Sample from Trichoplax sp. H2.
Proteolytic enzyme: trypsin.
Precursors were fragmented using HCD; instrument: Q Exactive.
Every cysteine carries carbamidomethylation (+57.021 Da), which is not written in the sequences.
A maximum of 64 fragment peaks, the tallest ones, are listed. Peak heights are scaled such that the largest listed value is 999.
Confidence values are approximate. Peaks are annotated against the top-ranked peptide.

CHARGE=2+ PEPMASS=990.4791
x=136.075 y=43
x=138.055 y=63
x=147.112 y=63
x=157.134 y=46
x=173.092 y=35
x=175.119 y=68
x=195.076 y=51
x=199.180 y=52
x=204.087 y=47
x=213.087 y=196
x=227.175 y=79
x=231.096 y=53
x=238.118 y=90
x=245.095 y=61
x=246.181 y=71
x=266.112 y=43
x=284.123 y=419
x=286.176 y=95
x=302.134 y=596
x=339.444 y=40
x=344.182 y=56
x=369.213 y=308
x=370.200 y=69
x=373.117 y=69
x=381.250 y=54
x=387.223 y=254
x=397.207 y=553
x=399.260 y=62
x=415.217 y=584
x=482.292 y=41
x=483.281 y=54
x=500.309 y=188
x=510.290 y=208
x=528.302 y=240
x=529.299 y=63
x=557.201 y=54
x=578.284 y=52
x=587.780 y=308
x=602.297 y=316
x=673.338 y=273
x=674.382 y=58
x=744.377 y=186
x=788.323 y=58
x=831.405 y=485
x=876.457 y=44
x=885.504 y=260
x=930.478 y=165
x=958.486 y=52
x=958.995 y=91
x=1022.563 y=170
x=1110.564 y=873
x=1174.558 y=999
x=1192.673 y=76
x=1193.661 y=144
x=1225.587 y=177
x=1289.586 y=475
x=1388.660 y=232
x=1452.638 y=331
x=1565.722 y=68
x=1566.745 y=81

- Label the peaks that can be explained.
  175.119 is y1, 602.297 is y5, 673.338 is y6, 744.377 is y7, 831.405 is y8, 930.478 is y9, 1174.558 is y11, 587.780 is y11^2, 1289.586 is y12, 1452.638 is y13, 1565.722 is y14, 231.096 is b2, 302.134 is b3, 415.217 is b4, 528.302 is b5, 1110.564 is y11-64, 1225.587 is y12-64, 213.087 is b2-18, 284.123 is b3-18, 397.207 is b4-18, 510.290 is b5-18, 387.223 is a4, 500.309 is a5, 173.092 is internal-TA, 199.180 is internal-LL-28, 227.175 is internal-LL, 245.095 is internal-PM(+15.99), 286.176 is internal-TAL, 399.260 is internal-TALL, 136.075 is Imm-Y

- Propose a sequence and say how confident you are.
  * ETALLYDPM(+15.99)VSAAGNQQR	99%

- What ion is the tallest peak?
  That's y11 at m/z 1174.558, in other words the last 11 residues (PMVSAAGNQQR), charge 1+.

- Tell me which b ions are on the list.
  b2, b3, b4 and b5.

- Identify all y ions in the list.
  y1, y5, y6, y7, y8, y9, y11, y12, y13 and y14.

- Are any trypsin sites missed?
  None were missed.